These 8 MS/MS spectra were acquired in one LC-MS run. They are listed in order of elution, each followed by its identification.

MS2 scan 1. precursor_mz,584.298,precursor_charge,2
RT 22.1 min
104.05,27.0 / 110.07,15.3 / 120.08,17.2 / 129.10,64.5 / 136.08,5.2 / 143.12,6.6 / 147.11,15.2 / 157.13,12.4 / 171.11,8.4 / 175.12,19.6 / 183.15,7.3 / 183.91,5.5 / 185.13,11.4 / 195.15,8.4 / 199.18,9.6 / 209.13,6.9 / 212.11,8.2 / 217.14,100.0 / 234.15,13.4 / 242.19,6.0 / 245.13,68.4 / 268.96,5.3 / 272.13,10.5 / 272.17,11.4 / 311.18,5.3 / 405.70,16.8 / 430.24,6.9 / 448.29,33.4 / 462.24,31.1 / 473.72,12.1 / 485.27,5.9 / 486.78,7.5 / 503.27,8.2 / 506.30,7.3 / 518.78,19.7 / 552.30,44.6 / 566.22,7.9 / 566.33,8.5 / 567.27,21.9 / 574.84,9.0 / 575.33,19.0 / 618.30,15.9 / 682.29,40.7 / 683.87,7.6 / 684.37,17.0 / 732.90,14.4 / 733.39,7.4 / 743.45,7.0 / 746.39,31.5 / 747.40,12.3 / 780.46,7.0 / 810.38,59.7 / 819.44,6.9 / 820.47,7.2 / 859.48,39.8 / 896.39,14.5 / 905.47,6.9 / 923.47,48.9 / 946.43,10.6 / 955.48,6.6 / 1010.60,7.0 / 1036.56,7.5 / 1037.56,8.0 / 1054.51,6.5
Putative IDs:
  MLIKDWM(ox)SK (prob. 90%)
Identified fragments:
104.05,27.0 immonium M / 110.07,15.3 none / 120.08,17.2 none / 129.10,64.5 y(1)-H2O / 136.08,5.2 none / 143.12,6.6 none / 147.11,15.2 y(1) / 157.13,12.4 none / 171.11,8.4 none / 175.12,19.6 none / 183.15,7.3 none / 183.91,5.5 none / 185.13,11.4 none / 195.15,8.4 none / 199.18,9.6 none / 209.13,6.9 none / 212.11,8.2 none / 217.14,100.0 a(2) / 234.15,13.4 y(2) / 242.19,6.0 none / 245.13,68.4 b(2) / 268.96,5.3 none / 272.13,10.5 none / 272.17,11.4 none / 311.18,5.3 none / 405.70,16.8 y(6)^2 / 430.24,6.9 y(7)-CH4SO^2 / 448.29,33.4 none / 462.24,31.1 y(7)^2 / 473.72,12.1 none / 485.27,5.9 none / 486.78,7.5 y(8)-CH4SO^2 / 503.27,8.2 y(4)-CH4SO / 506.30,7.3 none / 518.78,19.7 y(8)^2 / 552.30,44.6 precursor-CH4SO^2 / 566.22,7.9 none / 566.33,8.5 none / 567.27,21.9 y(4) / 574.84,9.0 none / 575.33,19.0 none / 618.30,15.9 none / 682.29,40.7 y(5) / 683.87,7.6 none / 684.37,17.0 none / 732.90,14.4 none / 733.39,7.4 none / 743.45,7.0 none / 746.39,31.5 y(6)-CH4SO / 747.40,12.3 none / 780.46,7.0 none / 810.38,59.7 y(6) / 819.44,6.9 none / 820.47,7.2 none / 859.48,39.8 y(7)-CH4SO / 896.39,14.5 none / 905.47,6.9 y(7)-H2O / 923.47,48.9 y(7) / 946.43,10.6 none / 955.48,6.6 none / 1010.60,7.0 none / 1036.56,7.5 y(8) / 1037.56,8.0 y(8) 13C / 1054.51,6.5 none

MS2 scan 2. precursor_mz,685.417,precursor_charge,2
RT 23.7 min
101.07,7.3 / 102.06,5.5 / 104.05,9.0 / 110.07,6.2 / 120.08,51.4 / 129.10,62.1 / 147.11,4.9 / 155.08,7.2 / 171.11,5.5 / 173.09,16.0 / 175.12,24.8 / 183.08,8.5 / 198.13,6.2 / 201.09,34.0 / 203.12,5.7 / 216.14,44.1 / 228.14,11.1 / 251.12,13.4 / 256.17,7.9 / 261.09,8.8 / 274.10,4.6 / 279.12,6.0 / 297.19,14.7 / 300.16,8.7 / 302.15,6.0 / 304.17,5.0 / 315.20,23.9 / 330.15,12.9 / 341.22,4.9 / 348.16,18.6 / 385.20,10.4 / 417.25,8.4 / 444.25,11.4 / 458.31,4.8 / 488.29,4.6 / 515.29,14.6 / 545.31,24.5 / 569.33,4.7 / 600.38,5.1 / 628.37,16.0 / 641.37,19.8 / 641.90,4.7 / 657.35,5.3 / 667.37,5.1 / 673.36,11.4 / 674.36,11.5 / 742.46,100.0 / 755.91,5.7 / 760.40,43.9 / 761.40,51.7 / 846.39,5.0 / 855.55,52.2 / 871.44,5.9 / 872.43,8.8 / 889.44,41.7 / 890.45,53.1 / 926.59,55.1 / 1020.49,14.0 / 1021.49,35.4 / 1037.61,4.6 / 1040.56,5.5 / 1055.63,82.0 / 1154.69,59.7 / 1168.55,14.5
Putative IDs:
  SKVEALGGAVIAVR (prob. 99%)
Identified fragments:
101.07,7.3 none / 102.06,5.5 immonium E / 104.05,9.0 none / 110.07,6.2 none / 120.08,51.4 none / 129.10,62.1 none / 147.11,4.9 none / 155.08,7.2 none / 171.11,5.5 internal LG / 173.09,16.0 none / 175.12,24.8 y(1) / 183.08,8.5 none / 198.13,6.2 b(2)-H2O / 201.09,34.0 none / 203.12,5.7 none / 216.14,44.1 b(2) / 228.14,11.1 internal LGG / 251.12,13.4 none / 256.17,7.9 none / 261.09,8.8 none / 274.10,4.6 none / 279.12,6.0 none / 297.19,14.7 b(3)-H2O / 300.16,8.7 internal VEA / 302.15,6.0 none / 304.17,5.0 none / 315.20,23.9 b(3) / 330.15,12.9 none / 341.22,4.9 internal GAVI / 348.16,18.6 none / 385.20,10.4 none / 417.25,8.4 none / 444.25,11.4 b(4) / 458.31,4.8 y(4) / 488.29,4.6 none / 515.29,14.6 b(5) / 545.31,24.5 none / 569.33,4.7 y(12)-NH3^2 / 600.38,5.1 a(6) / 628.37,16.0 b(6) / 641.37,19.8 none / 641.90,4.7 y(13)^2 / 657.35,5.3 none / 667.37,5.1 none / 673.36,11.4 none / 674.36,11.5 none / 742.46,100.0 y(8) / 755.91,5.7 none / 760.40,43.9 none / 761.40,51.7 none / 846.39,5.0 none / 855.55,52.2 y(9) / 871.44,5.9 none / 872.43,8.8 none / 889.44,41.7 none / 890.45,53.1 none / 926.59,55.1 y(10) / 1020.49,14.0 none / 1021.49,35.4 none / 1037.61,4.6 y(11)-H2O / 1040.56,5.5 none / 1055.63,82.0 y(11) / 1154.69,59.7 y(12) / 1168.55,14.5 none
Likely co-fragmented peptide: EAFMESQGALER (2+), giving 201.09 = b(2), 304.17 = y(2), 348.16 = b(3), 417.25 = y(3), 488.29 = y(4), 545.31 = y(5), 673.36 = y(6), 760.40 = y(7), 889.44 = y(8), 1020.49 = y(9)

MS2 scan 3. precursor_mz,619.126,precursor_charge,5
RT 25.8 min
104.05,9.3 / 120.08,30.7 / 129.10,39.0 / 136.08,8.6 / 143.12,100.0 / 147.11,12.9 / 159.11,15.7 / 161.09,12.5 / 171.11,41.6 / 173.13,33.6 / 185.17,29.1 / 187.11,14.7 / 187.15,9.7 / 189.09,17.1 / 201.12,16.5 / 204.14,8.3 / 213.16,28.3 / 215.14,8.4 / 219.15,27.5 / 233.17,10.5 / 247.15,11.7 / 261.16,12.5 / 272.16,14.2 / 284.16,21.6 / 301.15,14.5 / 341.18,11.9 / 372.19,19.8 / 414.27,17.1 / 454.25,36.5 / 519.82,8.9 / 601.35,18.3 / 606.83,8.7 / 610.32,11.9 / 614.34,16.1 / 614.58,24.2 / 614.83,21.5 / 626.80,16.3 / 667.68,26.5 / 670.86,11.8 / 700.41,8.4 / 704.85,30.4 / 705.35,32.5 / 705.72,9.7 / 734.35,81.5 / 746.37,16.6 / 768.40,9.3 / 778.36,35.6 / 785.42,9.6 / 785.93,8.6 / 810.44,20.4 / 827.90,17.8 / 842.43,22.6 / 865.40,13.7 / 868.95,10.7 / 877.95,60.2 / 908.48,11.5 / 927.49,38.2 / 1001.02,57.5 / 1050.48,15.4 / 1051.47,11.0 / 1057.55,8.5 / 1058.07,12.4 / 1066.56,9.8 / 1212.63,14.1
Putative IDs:
  VIISAPGKNEDVTIVM(ox)GVNDDELRPEHK (prob. 90%)
Identified fragments:
104.05,9.3 immonium M / 120.08,30.7 none / 129.10,39.0 y(1)-H2O / 136.08,8.6 none / 143.12,100.0 none / 147.11,12.9 y(1) / 159.11,15.7 none / 161.09,12.5 none / 171.11,41.6 none / 173.13,33.6 none / 185.17,29.1 a(2) / 187.11,14.7 none / 187.15,9.7 none / 189.09,17.1 none / 201.12,16.5 none / 204.14,8.3 none / 213.16,28.3 b(2) / 215.14,8.4 none / 219.15,27.5 none / 233.17,10.5 none / 247.15,11.7 none / 261.16,12.5 none / 272.16,14.2 none / 284.16,21.6 none / 301.15,14.5 none / 341.18,11.9 none / 372.19,19.8 none / 414.27,17.1 none / 454.25,36.5 none / 519.82,8.9 none / 601.35,18.3 none / 606.83,8.7 none / 610.32,11.9 none / 614.34,16.1 none / 614.58,24.2 none / 614.83,21.5 none / 626.80,16.3 y(10)^2 / 667.68,26.5 none / 670.86,11.8 none / 700.41,8.4 none / 704.85,30.4 y(12)^2 / 705.35,32.5 y(12)^2 13C / 705.72,9.7 none / 734.35,81.5 none / 746.37,16.6 y(13)-CH4SO^2 / 768.40,9.3 none / 778.36,35.6 y(13)^2 / 785.42,9.6 none / 785.93,8.6 none / 810.44,20.4 none / 827.90,17.8 y(14)^2 / 842.43,22.6 none / 865.40,13.7 none / 868.95,10.7 none / 877.95,60.2 none / 908.48,11.5 y(7) / 927.49,38.2 none / 1001.02,57.5 none / 1050.48,15.4 none / 1051.47,11.0 none / 1057.55,8.5 none / 1058.07,12.4 none / 1066.56,9.8 none / 1212.63,14.1 none

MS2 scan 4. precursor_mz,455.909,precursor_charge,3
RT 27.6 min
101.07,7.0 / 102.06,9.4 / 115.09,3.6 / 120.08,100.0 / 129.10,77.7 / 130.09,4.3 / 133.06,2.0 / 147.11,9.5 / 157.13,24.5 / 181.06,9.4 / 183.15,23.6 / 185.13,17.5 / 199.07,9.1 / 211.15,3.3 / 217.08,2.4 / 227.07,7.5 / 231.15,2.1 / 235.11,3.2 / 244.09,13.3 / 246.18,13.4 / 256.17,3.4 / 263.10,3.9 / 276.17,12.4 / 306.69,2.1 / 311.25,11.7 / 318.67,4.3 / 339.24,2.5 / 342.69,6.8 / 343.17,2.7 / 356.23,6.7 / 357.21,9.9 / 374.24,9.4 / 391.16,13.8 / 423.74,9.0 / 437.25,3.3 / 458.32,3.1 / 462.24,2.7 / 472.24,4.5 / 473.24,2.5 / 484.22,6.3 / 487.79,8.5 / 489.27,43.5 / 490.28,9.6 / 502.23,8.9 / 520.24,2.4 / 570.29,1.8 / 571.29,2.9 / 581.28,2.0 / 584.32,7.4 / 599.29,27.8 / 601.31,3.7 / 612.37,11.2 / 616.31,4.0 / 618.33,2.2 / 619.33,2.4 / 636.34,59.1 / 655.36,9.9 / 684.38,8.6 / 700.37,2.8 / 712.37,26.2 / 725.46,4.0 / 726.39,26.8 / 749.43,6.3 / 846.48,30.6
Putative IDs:
  EDFKPIFDQVK (prob. 99%)
Identified fragments:
101.07,7.0 immonium Q / 102.06,9.4 a(1) / 115.09,3.6 none / 120.08,100.0 immonium F / 129.10,77.7 y(1)-H2O / 130.09,4.3 y(1)-NH3 / 133.06,2.0 none / 147.11,9.5 y(1) / 157.13,24.5 none / 181.06,9.4 none / 183.15,23.6 internal PI-CO / 185.13,17.5 none / 199.07,9.1 none / 211.15,3.3 internal PI / 217.08,2.4 a(2) / 227.07,7.5 b(2)-H2O / 231.15,2.1 none / 235.11,3.2 internal DF-CO / 244.09,13.3 internal DQ / 246.18,13.4 y(2) / 256.17,3.4 none / 263.10,3.9 internal DF / 276.17,12.4 internal FK / 306.69,2.1 none / 311.25,11.7 none / 318.67,4.3 y(5)^2 / 339.24,2.5 internal KPI / 342.69,6.8 none / 343.17,2.7 none / 356.23,6.7 y(3)-H2O / 357.21,9.9 y(3)-NH3 / 374.24,9.4 y(3) / 391.16,13.8 internal FDQ / 423.74,9.0 y(7)^2 / 437.25,3.3 none / 458.32,3.1 none / 462.24,2.7 none / 472.24,4.5 y(4)-NH3 / 473.24,2.5 internal PIFD / 484.22,6.3 none / 487.79,8.5 y(8)^2 / 489.27,43.5 y(4) / 490.28,9.6 none / 502.23,8.9 b(4)-H2O / 520.24,2.4 b(4) / 570.29,1.8 none / 571.29,2.9 none / 581.28,2.0 none / 584.32,7.4 none / 599.29,27.8 b(5)-H2O / 601.31,3.7 b(10)-H2O^2 / 612.37,11.2 none / 616.31,4.0 none / 618.33,2.2 y(5)-H2O / 619.33,2.4 none / 636.34,59.1 y(5) / 655.36,9.9 none / 684.38,8.6 none / 700.37,2.8 internal PIFDQV / 712.37,26.2 b(6)-H2O / 725.46,4.0 none / 726.39,26.8 none / 749.43,6.3 y(6) / 846.48,30.6 y(7)
Likely co-fragmented peptide: ALAAFYVR (2+), giving 185.13 = b(2), 256.17 = b(3), 437.25 = y(3), 584.32 = y(4), 655.36 = y(5), 726.39 = y(6)

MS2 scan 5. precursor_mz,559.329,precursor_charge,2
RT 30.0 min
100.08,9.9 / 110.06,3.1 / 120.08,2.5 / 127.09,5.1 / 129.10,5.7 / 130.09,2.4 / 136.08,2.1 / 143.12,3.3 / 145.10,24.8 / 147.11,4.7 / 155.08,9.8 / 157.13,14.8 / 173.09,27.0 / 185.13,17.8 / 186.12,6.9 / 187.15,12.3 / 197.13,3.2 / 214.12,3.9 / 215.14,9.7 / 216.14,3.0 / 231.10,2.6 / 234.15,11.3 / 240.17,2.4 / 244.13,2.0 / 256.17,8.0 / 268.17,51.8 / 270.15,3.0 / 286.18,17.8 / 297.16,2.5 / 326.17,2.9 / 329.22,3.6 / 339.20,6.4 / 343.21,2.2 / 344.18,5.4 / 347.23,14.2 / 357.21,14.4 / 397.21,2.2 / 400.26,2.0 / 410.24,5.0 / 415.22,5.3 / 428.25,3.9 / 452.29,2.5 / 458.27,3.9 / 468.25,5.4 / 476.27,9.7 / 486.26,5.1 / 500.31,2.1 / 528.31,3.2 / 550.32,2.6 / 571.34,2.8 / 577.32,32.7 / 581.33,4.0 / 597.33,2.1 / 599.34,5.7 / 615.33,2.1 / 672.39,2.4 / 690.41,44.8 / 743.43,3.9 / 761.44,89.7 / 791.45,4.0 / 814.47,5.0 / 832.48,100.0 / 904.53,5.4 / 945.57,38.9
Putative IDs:
  ATLAALTELSK (prob. 99%)
Identified fragments:
100.08,9.9 none / 110.06,3.1 none / 120.08,2.5 none / 127.09,5.1 none / 129.10,5.7 y(1)-H2O / 130.09,2.4 y(1)-NH3 / 136.08,2.1 none / 143.12,3.3 none / 145.10,24.8 a(2) / 147.11,4.7 y(1) / 155.08,9.8 b(2)-H2O / 157.13,14.8 internal LA-CO / 173.09,27.0 b(2) / 185.13,17.8 internal LA / 186.12,6.9 none / 187.15,12.3 internal TL-CO / 197.13,3.2 internal TL-H2O / 214.12,3.9 none / 215.14,9.7 internal TL / 216.14,3.0 y(2)-H2O / 231.10,2.6 internal TE / 234.15,11.3 y(2) / 240.17,2.4 none / 244.13,2.0 none / 256.17,8.0 internal LAA / 268.17,51.8 b(3)-H2O / 270.15,3.0 none / 286.18,17.8 b(3) / 297.16,2.5 none / 326.17,2.9 internal LTE-H2O / 329.22,3.6 y(3)-H2O / 339.20,6.4 b(4)-H2O / 343.21,2.2 none / 344.18,5.4 internal LTE / 347.23,14.2 y(3) / 357.21,14.4 b(4) / 397.21,2.2 none / 400.26,2.0 a(5) / 410.24,5.0 b(5)-H2O / 415.22,5.3 internal ALTE / 428.25,3.9 b(5) / 452.29,2.5 none / 458.27,3.9 y(4)-H2O / 468.25,5.4 none / 476.27,9.7 y(4) / 486.26,5.1 none / 500.31,2.1 none / 528.31,3.2 none / 550.32,2.6 precursor-H2O^2 / 571.34,2.8 none / 577.32,32.7 y(5) / 581.33,4.0 none / 597.33,2.1 none / 599.34,5.7 none / 615.33,2.1 none / 672.39,2.4 y(6)-H2O / 690.41,44.8 y(6) / 743.43,3.9 y(7)-H2O / 761.44,89.7 y(7) / 791.45,4.0 none / 814.47,5.0 y(8)-H2O / 832.48,100.0 y(8) / 904.53,5.4 none / 945.57,38.9 y(9)

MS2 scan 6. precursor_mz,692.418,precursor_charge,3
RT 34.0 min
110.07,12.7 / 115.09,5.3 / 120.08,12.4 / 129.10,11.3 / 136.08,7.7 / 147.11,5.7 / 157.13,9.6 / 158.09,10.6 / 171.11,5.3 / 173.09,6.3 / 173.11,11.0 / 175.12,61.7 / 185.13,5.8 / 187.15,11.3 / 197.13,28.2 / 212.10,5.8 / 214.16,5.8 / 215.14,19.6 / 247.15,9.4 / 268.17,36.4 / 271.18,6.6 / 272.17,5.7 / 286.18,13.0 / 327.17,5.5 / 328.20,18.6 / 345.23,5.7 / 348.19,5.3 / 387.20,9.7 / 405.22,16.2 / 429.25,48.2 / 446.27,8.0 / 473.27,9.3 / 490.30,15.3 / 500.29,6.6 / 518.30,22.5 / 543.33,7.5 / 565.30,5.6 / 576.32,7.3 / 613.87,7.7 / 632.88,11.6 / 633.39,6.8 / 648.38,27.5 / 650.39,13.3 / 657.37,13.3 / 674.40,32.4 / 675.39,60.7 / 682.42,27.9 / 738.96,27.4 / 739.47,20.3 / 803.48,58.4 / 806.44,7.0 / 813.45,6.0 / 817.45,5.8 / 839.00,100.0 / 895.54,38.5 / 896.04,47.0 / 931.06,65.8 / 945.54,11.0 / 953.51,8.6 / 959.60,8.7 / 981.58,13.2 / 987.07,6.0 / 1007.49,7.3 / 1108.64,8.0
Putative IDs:
  LTALAELVRPQQVLPATVR (prob. 99%)
Identified fragments:
110.07,12.7 none / 115.09,5.3 none / 120.08,12.4 none / 129.10,11.3 none / 136.08,7.7 none / 147.11,5.7 none / 157.13,9.6 internal AL-CO / 158.09,10.6 y(1)-NH3 / 171.11,5.3 none / 173.09,6.3 internal TA / 173.11,11.0 none / 175.12,61.7 y(1) / 185.13,5.8 internal AL / 187.15,11.3 a(2) / 197.13,28.2 b(2)-H2O / 212.10,5.8 none / 214.16,5.8 none / 215.14,19.6 b(2) / 247.15,9.4 none / 268.17,36.4 b(3)-H2O / 271.18,6.6 none / 272.17,5.7 y(5)^2 / 286.18,13.0 b(3) / 327.17,5.5 none / 328.20,18.6 none / 345.23,5.7 none / 348.19,5.3 none / 387.20,9.7 none / 405.22,16.2 none / 429.25,48.2 y(4)-NH3 / 446.27,8.0 y(4) / 473.27,9.3 none / 490.30,15.3 none / 500.29,6.6 none / 518.30,22.5 none / 543.33,7.5 y(5) / 565.30,5.6 none / 576.32,7.3 none / 613.87,7.7 none / 632.88,11.6 y(11)^2 / 633.39,6.8 none / 648.38,27.5 none / 650.39,13.3 none / 657.37,13.3 none / 674.40,32.4 none / 675.39,60.7 none / 682.42,27.9 y(12)^2 / 738.96,27.4 y(13)^2 / 739.47,20.3 none / 803.48,58.4 y(14)^2 / 806.44,7.0 none / 813.45,6.0 none / 817.45,5.8 none / 839.00,100.0 y(15)^2 / 895.54,38.5 y(16)^2 / 896.04,47.0 y(16)^2 13C / 931.06,65.8 y(17)^2 / 945.54,11.0 none / 953.51,8.6 none / 959.60,8.7 none / 981.58,13.2 y(18)^2 / 987.07,6.0 none / 1007.49,7.3 none / 1108.64,8.0 y(10)

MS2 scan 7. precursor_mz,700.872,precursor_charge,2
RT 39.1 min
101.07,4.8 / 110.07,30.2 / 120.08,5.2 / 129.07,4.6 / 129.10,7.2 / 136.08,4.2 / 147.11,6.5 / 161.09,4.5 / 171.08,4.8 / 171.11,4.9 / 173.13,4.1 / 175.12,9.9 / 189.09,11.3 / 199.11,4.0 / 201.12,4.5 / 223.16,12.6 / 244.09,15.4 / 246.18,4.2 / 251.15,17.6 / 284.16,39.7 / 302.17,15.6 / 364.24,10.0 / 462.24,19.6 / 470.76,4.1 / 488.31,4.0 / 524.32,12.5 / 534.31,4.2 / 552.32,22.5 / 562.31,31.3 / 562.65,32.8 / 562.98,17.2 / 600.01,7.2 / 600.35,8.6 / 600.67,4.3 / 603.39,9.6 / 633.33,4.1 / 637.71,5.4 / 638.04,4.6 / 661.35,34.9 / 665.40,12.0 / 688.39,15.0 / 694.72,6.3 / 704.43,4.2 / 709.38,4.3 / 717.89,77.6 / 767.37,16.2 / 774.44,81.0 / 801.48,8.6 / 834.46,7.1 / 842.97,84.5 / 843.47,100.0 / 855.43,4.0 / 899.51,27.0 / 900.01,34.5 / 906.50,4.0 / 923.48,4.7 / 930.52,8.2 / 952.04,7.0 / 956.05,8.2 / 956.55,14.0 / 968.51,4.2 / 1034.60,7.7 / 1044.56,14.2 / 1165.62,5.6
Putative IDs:
  GADLNELAELVEK (prob. 90%)
Identified fragments:
101.07,4.8 a(2) / 110.07,30.2 none / 120.08,5.2 none / 129.07,4.6 b(2) / 129.10,7.2 y(1)-H2O / 136.08,4.2 none / 147.11,6.5 y(1) / 161.09,4.5 none / 171.08,4.8 none / 171.11,4.9 none / 173.13,4.1 none / 175.12,9.9 none / 189.09,11.3 none / 199.11,4.0 none / 201.12,4.5 none / 223.16,12.6 none / 244.09,15.4 b(3) / 246.18,4.2 none / 251.15,17.6 none / 284.16,39.7 none / 302.17,15.6 none / 364.24,10.0 none / 462.24,19.6 none / 470.76,4.1 none / 488.31,4.0 y(4) / 524.32,12.5 none / 534.31,4.2 none / 552.32,22.5 none / 562.31,31.3 none / 562.65,32.8 none / 562.98,17.2 none / 600.01,7.2 none / 600.35,8.6 none / 600.67,4.3 none / 603.39,9.6 none / 633.33,4.1 none / 637.71,5.4 none / 638.04,4.6 none / 661.35,34.9 none / 665.40,12.0 none / 688.39,15.0 y(6) / 694.72,6.3 none / 704.43,4.2 none / 709.38,4.3 none / 717.89,77.6 none / 767.37,16.2 none / 774.44,81.0 none / 801.48,8.6 y(7) / 834.46,7.1 none / 842.97,84.5 none / 843.47,100.0 none / 855.43,4.0 none / 899.51,27.0 none / 900.01,34.5 none / 906.50,4.0 none / 923.48,4.7 none / 930.52,8.2 y(8) / 952.04,7.0 none / 956.05,8.2 none / 956.55,14.0 none / 968.51,4.2 none / 1034.60,7.7 none / 1044.56,14.2 y(9) / 1165.62,5.6 none
Likely co-fragmented peptide: TPEELRELVGATTTPFIVK (3+), giving 199.11 = b(2), 246.18 = y(2), 603.39 = y(5), 704.43 = y(6), 855.43 = b(7), 968.51 = b(8), 1034.60 = y(10)

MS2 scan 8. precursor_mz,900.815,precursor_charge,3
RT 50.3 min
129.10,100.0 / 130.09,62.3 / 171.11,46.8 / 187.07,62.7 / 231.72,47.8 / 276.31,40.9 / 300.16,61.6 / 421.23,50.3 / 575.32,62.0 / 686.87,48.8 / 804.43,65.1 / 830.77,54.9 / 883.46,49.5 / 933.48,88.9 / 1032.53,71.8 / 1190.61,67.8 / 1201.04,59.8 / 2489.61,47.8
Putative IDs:
  DALPAASTGVSGLVSLASAVETQAGASAAK (prob. 90%)
Identified fragments:
129.10,100.0 y(1)-H2O / 130.09,62.3 y(1)-NH3 / 171.11,46.8 internal GL / 187.07,62.7 b(2) / 231.72,47.8 none / 276.31,40.9 none / 300.16,61.6 b(3) / 421.23,50.3 none / 575.32,62.0 y(7) / 686.87,48.8 none / 804.43,65.1 y(9) / 830.77,54.9 none / 883.46,49.5 b(10) / 933.48,88.9 y(10) / 1032.53,71.8 y(11) / 1190.61,67.8 y(13) / 1201.04,59.8 none / 2489.61,47.8 none

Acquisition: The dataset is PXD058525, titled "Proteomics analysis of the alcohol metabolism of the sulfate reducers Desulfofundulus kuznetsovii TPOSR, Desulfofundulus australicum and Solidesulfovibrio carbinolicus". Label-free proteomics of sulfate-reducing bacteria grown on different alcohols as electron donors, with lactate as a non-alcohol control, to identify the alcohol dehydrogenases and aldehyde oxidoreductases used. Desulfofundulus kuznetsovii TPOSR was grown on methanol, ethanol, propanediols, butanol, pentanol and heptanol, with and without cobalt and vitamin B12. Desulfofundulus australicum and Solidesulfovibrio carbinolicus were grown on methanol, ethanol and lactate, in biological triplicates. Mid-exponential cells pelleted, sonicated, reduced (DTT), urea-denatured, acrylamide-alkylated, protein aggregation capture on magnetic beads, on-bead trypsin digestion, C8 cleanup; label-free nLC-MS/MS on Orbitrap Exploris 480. Enzymatic digestion was performed using trypsin. Instrument = Orbitrap Exploris 480; fragmentation = HCD.